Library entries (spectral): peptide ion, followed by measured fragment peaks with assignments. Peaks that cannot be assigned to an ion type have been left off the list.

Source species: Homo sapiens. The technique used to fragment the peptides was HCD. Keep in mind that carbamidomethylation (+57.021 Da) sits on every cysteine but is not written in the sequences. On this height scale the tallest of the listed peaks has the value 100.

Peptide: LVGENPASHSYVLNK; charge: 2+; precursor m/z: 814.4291
110.0716 29 Imm-H
129.1022 72 y1-H2O
136.0753 17 Imm-Y
147.1129 24 y1
185.1647 90 a2
213.1599 50 b2
244.1296 15 y2-NH3
261.1562 79 y2
301.1150 50 internal GEN
374.2401 22 y3
473.3125 16 y4
708.3463 19 y13++
723.4117 16 y6
732.3806 25 b14-H2O++
947.4855 22 y8
1115.5825 100 y10
1229.6492 17 y11
1254.6187 51 b12
1415.7126 24 y13
Certainty: very strong

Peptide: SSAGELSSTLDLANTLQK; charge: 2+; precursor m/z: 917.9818
129.0674 7 internal AG
129.1037 9 y1-H2O
130.0885 5 y1-NH3
147.1143 12 y1
157.0624 9 b2-H2O
187.0730 14 internal GE
215.1411 8 internal TL
228.1000 17 b3-H2O
246.1109 7 b3
257.1660 5 y2-H2O
258.1109 19 internal AGE
258.1469 12 y2-NH3
275.1738 15 y2
285.1206 5 b4-H2O
300.1566 14 internal GEL
303.1334 13 b4
345.1436 7 internal SAGE
371.1958 16 internal AGEL
388.2617 13 y3
404.1825 9 a5
414.1653 29 b5-H2O
432.1767 32 b5
489.3083 18 y4
517.2692 11 a6
527.2505 21 b6-H2O
545.2632 22 b6
603.3528 33 y5
614.2837 13 b7-H2O
632.2958 13 b7
674.3907 35 y6
787.4771 25 y7
902.5034 52 y8
1015.5932 35 y9
1048.4939 6 b11
1116.6403 38 y10
1203.6699 56 y11
1272.6897 6 y12-H2O
1290.7057 100 y12
1403.7847 39 y13
Certainty: very strong

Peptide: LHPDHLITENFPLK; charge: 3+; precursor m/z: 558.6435
110.0723 36 Imm-H
120.0818 12 Imm-F
129.1032 14 y1-H2O
130.0873 9 y1-NH3
147.1138 18 y1
223.1568 32 a2
251.1520 100 b2
260.1984 14 y2
300.6505 11 b5++
350.1479 27 internal HPD
357.1925 11 b6++
357.2522 44 y3
435.2384 6 a4
463.2328 23 b4
487.2089 6 internal HPDH
504.3233 7 y4
520.9435 7 y13+++
576.3171 13 internal PDHLI
600.2935 32 b5
606.3497 17 y10++
618.3640 9 y5
703.3836 9 y12-H2O++
703.8818 10 y12-H2O++ M+1
712.3893 29 y12++
712.8890 36 y12++ M+1
747.4082 19 y6
848.4572 57 y7
961.5424 35 y8
1074.6273 11 y9
Certainty: very strong